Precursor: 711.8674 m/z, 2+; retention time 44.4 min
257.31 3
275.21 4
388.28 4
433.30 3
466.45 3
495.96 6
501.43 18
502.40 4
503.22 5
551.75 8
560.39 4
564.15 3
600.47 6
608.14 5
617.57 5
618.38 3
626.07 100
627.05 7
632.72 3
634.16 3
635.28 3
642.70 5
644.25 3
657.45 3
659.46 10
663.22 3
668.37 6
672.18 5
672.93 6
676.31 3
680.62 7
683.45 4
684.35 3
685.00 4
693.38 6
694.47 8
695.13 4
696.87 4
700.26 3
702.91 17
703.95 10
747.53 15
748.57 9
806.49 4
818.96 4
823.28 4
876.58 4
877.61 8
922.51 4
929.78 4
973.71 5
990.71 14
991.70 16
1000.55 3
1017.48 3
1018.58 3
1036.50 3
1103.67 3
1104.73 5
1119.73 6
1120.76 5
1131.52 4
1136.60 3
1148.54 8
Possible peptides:
1) GDMENEFVLIKK - near certain
Mass error: -1.5 ppm; Explained intensity: 54%; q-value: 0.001
Peak assignments: y2-H2O = 257.31 | y2 = 275.21 | y3 = 388.28 | b4 = 433.30 | y4 = 501.43 | y4 M+1 = 502.40 | y9²⁺ = 560.39 | y5 = 600.47 | y10²⁺ = 626.07 | b6 = 676.31 | precursor-H2O²⁺ = 702.91 | y6 = 747.53 | y6 M+1 = 748.57 | b7 = 823.28 | y7 = 876.58 | b8 = 922.51 | y8 = 990.71 | b9-H2O = 1017.48 | y9 = 1119.73 | y9 M+1 = 1120.76 | b10-NH3 = 1131.52 | b10 = 1148.54

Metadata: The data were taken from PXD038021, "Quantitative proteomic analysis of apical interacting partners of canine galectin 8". This one is from Canis lupus familiaris. Sample details: treatment: GST-galectin 8 pull-down; extract: apical biotinylation and two-step affinity purification. Cleavage enzyme: trypsin. The spectra come from LTQ Orbitrap Elite, and fragmentation was by CID. Fragment masses are of low resolution, good to about 0.5 m/z.